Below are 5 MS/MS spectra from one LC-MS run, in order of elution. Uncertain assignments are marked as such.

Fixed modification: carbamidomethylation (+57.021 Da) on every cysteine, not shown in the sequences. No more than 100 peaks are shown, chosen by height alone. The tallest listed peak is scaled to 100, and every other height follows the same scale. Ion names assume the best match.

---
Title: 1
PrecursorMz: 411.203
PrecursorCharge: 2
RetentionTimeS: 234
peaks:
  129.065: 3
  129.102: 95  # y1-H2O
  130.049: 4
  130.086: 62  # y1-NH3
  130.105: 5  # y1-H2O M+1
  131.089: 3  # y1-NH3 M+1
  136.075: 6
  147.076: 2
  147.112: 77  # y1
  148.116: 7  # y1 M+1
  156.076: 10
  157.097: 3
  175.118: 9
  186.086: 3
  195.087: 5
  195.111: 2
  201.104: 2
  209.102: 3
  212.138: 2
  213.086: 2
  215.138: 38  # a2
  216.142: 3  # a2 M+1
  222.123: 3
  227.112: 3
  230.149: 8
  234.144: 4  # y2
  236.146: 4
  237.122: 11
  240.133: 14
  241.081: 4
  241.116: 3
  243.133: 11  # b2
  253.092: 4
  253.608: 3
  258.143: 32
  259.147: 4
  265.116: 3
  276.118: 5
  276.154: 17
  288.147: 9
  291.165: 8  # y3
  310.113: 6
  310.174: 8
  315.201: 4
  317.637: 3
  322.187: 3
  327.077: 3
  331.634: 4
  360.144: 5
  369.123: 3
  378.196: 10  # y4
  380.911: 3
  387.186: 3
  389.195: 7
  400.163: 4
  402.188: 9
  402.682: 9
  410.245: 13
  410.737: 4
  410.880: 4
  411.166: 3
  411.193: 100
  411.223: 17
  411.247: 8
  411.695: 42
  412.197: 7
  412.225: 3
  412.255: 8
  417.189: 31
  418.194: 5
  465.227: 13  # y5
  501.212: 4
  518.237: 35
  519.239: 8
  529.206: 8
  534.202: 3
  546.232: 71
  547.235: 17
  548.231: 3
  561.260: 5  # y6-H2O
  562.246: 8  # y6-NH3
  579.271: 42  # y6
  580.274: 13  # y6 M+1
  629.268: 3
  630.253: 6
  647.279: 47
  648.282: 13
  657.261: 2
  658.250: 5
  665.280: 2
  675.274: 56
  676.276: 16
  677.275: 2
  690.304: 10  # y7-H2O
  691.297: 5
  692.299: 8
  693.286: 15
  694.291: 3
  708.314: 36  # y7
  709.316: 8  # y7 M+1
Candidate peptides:
1) LENSSGSK - secure, 99%
Molecular formula: C32H56N10O15; Theoretical neutral mass: 820.3927 Da; Bond coverage: 7 of 7; Source protein: Titin (Ttn, A2ASS6); Protein's organism: Mus musculus

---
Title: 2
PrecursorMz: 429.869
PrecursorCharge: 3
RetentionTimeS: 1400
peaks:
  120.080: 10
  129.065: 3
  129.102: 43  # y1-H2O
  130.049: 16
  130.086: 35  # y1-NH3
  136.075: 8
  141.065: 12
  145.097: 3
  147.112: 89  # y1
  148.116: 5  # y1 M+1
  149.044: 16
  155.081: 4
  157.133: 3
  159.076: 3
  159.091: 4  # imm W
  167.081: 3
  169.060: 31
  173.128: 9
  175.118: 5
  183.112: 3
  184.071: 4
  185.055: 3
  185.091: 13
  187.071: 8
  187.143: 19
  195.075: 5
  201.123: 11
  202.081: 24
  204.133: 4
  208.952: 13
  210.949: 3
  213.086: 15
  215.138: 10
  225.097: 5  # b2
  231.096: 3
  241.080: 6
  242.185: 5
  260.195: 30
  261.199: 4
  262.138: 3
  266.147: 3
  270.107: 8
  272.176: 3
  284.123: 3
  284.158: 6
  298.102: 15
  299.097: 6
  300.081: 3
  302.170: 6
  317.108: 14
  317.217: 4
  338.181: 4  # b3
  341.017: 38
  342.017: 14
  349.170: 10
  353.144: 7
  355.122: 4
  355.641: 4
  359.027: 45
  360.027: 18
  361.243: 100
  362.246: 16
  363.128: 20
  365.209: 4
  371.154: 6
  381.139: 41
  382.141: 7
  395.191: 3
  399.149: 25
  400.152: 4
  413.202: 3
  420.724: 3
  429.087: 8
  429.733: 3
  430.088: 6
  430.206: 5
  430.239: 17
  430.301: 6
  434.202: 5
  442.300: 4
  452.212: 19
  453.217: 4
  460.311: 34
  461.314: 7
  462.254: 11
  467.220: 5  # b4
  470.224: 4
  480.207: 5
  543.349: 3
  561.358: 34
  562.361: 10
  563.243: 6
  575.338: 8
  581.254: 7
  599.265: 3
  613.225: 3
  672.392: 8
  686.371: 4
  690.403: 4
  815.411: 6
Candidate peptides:
1) SHLEASSDQWK - favoured, 80%

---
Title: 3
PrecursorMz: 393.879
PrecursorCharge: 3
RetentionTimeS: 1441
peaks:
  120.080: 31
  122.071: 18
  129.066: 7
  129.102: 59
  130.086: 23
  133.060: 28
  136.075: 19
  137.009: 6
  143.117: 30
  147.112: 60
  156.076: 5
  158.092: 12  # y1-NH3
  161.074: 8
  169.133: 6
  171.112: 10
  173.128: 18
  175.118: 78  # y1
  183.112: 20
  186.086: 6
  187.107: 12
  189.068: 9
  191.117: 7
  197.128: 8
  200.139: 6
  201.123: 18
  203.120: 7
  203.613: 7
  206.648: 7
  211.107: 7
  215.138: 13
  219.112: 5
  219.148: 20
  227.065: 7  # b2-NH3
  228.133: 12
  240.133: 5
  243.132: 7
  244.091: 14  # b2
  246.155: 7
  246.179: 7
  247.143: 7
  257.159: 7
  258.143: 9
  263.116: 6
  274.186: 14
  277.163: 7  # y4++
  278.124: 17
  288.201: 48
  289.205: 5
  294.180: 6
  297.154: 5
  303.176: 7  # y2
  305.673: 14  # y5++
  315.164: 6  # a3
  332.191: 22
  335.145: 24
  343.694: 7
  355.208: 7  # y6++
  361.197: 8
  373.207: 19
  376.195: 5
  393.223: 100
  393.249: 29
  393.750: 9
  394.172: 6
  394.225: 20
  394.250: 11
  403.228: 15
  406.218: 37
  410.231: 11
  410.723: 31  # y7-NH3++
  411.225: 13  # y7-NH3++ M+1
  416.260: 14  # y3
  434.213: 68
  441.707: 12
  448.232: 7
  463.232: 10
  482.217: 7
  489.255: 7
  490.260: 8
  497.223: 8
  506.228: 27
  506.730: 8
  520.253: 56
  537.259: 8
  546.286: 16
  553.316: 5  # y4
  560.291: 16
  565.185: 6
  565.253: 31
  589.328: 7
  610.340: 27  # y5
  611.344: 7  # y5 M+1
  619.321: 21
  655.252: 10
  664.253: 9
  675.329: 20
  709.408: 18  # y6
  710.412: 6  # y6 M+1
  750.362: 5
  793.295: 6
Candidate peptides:
1) DQVQVGHLQR - secure, 99%
Molecular formula: C49H82N18O16; Theoretical neutral mass: 1178.6156 Da; Bond coverage: 7 of 9; Source protein: Xin actin-binding repeat-containing protein 1 (Xirp1, O70373); Protein's organism: Mus musculus

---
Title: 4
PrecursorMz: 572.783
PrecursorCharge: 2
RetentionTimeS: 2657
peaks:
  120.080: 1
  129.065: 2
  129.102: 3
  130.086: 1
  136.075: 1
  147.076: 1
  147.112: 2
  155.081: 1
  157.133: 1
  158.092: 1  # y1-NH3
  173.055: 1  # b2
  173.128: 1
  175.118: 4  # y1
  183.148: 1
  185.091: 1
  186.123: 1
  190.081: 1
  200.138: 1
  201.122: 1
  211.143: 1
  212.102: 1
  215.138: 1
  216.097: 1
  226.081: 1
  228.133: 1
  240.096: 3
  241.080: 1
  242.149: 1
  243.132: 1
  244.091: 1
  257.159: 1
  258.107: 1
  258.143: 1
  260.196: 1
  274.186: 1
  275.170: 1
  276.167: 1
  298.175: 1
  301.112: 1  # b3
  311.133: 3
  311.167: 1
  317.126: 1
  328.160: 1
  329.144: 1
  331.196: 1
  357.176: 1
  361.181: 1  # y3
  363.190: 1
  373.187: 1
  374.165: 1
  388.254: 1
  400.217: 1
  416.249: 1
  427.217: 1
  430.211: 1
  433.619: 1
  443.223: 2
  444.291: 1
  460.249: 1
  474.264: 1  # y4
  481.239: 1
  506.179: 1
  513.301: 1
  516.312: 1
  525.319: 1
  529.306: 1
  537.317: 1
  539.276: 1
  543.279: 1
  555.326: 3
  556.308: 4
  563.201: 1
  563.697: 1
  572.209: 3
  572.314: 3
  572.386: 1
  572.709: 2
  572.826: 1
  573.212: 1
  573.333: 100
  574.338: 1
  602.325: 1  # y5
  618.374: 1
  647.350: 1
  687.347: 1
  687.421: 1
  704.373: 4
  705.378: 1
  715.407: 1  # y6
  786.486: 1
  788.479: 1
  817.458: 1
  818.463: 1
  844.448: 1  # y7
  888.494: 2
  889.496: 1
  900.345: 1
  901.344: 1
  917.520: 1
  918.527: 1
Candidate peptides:
1) DGQELQIADR - probable, 90%
Molecular formula: C46H77N15O19; Theoretical neutral mass: 1143.5520 Da; Bond coverage: 7 of 9; Source protein: Titin (Ttn, A2ASS6); Protein's organism: Mus musculus

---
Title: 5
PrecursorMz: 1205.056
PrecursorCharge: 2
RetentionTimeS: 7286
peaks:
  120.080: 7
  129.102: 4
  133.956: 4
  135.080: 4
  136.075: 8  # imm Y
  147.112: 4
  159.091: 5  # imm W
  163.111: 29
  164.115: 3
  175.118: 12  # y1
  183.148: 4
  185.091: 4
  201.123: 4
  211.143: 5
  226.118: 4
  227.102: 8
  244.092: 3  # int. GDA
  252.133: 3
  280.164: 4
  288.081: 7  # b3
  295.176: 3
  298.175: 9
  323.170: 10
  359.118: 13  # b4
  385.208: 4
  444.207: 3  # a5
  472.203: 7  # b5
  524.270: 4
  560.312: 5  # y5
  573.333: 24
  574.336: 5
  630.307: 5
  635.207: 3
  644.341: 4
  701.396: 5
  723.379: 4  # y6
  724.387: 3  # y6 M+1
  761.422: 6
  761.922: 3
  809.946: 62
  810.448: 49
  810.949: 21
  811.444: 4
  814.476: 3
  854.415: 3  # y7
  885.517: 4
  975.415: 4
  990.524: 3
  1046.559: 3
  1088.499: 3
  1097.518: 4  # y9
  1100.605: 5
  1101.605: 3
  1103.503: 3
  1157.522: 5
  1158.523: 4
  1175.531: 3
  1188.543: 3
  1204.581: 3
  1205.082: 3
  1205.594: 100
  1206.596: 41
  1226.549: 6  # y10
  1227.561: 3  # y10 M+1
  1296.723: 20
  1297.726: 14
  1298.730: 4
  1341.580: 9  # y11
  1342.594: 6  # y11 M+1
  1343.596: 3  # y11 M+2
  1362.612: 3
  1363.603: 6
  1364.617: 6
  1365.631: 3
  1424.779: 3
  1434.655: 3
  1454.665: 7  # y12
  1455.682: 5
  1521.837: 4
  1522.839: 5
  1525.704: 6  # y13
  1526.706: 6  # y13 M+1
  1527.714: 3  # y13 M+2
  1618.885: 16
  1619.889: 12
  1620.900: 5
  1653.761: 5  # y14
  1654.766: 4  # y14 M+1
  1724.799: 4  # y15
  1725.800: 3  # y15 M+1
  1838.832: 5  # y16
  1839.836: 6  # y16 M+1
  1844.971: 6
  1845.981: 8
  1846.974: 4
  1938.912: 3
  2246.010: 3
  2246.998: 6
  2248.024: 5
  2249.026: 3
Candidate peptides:
1) DGDAIVNAQAIDEGWMYGTVQR - secure, 99%
Molecular formula: C103H157N29O36S; Theoretical neutral mass: 2408.1067 Da; Bond coverage: 15 of 21

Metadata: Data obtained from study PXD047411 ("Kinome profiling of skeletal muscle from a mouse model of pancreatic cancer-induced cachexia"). Origin (species): Mus musculus. Experimental condition: strain: C57BL/6J; material: quadriceps muscle; extract: multiplexed kinase inhibitor bead enrichment. Protease used: trypsin. Tandem mass spectra were obtained on Q Exactive HF by means of HCD fragmentation.